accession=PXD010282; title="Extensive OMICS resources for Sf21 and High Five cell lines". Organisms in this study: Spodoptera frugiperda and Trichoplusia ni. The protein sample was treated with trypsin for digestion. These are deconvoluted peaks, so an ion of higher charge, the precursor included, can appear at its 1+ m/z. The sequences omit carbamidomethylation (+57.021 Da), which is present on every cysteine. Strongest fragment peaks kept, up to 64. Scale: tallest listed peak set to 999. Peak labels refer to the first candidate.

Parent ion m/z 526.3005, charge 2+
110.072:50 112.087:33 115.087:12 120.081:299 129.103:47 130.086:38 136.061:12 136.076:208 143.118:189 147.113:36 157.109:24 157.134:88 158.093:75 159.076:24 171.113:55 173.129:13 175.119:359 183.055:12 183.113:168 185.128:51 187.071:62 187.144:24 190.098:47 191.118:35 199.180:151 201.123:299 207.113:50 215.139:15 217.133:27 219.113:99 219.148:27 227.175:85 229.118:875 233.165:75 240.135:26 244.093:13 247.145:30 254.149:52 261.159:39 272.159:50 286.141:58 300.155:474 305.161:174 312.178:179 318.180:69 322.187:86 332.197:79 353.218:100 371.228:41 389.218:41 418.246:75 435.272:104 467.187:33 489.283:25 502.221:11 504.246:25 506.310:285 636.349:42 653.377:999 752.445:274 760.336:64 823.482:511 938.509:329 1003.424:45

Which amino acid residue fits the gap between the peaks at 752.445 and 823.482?
The gap amounts to 71.037; the matching residue is alanine (A) at residue mass 71.037.

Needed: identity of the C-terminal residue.
It is arginine (R).

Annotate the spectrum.
112.087 is imm(R-NH3), 120.081 is imm(F), 143.118 is internal-AV-CO, 157.109 is y1-H2O, 157.134 is internal-AL-CO, 158.093 is y1-NH3, 159.076 is internal-DA-CO, 171.113 is internal-AV, 175.119 is y1, 185.128 is internal-AL, 187.071 is internal-DA, 191.118 is internal-FA-CO, 201.123 is a2, 219.113 is internal-FA, 219.148 is internal-VF-CO, 229.118 is b2, 233.165 is internal-LF-CO, 247.145 is internal-VF, 261.159 is internal-LF, 272.159 is a3, 286.141 is internal-DAV, 300.155 is b3, 305.161 is y2-NH3, 318.180 is internal-AVF, 322.187 is y2, 332.197 is internal-FAL, 389.218 is internal-AVFA, 418.246 is y3-NH3, 435.272 is y3, 489.283 is y4-NH3, 506.310 is y4, 636.349 is y5-NH3, 653.377 is y5, 752.445 is y6, 823.482 is y7, 938.509 is y8

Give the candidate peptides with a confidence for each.
LDAVFALFR
Posterior probability: 99%

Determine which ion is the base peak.
The ion y5 accounts for m/z 653.377: the last 5 residues (FALFR), charge 1+.